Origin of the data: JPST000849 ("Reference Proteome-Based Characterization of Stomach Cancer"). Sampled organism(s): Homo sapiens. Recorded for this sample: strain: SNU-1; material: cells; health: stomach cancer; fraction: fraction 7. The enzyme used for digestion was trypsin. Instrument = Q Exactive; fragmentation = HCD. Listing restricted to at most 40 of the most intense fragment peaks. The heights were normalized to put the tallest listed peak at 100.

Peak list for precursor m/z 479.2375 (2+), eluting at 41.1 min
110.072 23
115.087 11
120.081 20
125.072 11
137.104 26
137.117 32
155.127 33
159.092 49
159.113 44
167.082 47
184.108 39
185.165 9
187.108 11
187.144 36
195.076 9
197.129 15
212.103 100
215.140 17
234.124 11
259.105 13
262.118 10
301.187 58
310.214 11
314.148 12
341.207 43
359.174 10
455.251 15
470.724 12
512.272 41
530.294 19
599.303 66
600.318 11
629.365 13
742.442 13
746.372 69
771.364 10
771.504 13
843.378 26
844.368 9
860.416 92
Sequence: PNFSGNWK(+8.01)
Certainty: 0.99
Mods: a heavy SILAC label on K8; Chemical formula: C38[13C]6H60N10[15N]2O12; Bonds covered: 7 of 7; Protein match: Cellular retinoic acid-binding protein 2 (CRABP2, P29373); Taxon: Homo sapiens; Precursor neutral mass: 956.460 Da; Stretches of unproven order: none
Peak identities:
F immonium	120.081
y1-18	137.117
y1	155.127
W immonium	159.092
a2	184.108
b2-17	195.076
b2	212.103
NF-28 internal	234.124
SGN internal	259.105
NF internal	262.118
y2	341.207
b3	359.174
y3	455.251
precursor-17(2+)	470.724
y4	512.272
y5	599.303
y6	746.372
y7	860.416